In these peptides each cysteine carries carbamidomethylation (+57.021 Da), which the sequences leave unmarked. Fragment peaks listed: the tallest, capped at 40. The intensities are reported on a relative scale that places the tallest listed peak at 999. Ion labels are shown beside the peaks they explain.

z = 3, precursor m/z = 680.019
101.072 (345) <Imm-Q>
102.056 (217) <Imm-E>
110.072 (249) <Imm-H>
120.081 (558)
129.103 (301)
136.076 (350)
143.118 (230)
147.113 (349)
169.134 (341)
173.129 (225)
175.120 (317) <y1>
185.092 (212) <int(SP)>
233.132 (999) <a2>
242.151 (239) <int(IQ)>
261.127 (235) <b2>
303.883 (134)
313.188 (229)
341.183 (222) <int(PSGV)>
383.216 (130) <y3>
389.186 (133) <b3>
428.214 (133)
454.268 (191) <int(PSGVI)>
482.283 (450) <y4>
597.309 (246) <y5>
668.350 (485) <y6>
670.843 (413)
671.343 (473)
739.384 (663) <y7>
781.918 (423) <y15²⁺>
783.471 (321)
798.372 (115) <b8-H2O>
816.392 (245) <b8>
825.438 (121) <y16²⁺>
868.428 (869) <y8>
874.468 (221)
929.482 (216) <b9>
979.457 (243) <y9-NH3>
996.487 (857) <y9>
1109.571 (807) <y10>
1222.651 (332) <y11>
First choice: M[Oxidation]IQSPSGVILQEAADVHAR, secure
Elemental formula: C86H144N26O29S
Protein match: Desmoplakin (DSP, P15924)
Location: 984-1002
Residues the ladder does not order: M1-I2, P5-V8, H17-A18

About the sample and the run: Origin (species): Homo sapiens. The sample: material: stimulated saliva; extract: LysC and trypsin digest; method: nano-LC C18 reversed phase, Q Exactive HF, top12 DDA HCD. Fragmentation = HCD.